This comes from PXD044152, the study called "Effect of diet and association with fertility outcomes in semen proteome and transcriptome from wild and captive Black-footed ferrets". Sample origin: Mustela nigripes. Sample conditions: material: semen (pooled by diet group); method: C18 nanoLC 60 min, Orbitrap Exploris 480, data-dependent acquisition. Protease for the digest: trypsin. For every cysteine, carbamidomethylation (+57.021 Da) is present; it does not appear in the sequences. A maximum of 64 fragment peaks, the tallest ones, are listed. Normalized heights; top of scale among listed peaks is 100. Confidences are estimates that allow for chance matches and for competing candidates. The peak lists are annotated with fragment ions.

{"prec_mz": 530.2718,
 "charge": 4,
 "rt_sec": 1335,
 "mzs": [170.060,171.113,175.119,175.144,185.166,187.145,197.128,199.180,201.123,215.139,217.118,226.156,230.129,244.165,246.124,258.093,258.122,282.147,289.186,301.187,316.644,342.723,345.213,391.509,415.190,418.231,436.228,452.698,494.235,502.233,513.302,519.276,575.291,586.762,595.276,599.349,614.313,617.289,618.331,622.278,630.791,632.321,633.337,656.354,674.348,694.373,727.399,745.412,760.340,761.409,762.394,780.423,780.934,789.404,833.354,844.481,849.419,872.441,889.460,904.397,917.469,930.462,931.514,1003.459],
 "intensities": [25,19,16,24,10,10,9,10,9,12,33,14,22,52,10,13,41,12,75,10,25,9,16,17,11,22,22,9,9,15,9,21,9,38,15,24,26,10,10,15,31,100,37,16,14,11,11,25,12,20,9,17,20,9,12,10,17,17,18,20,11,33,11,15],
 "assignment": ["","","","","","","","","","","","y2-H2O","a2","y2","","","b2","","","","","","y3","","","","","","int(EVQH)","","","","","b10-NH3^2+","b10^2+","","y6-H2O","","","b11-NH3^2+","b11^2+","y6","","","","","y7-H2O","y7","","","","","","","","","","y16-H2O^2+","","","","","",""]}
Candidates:
* WAVSEVQHHDAIIGTETPK: 90%
Modified residues: none | Monoisotopic mass: 2117.0542 Da | Precursor mass error: +1.9 ppm | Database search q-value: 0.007 | Protein: Alpha-mannosidase (LOC101671390, A0A8U0S118) | Position in protein: 403-421 | Precursor neutral mass: 2117.058 Da | Residues the ladder does not order: W1-A2, V3-D10, G14-E16, P18-K19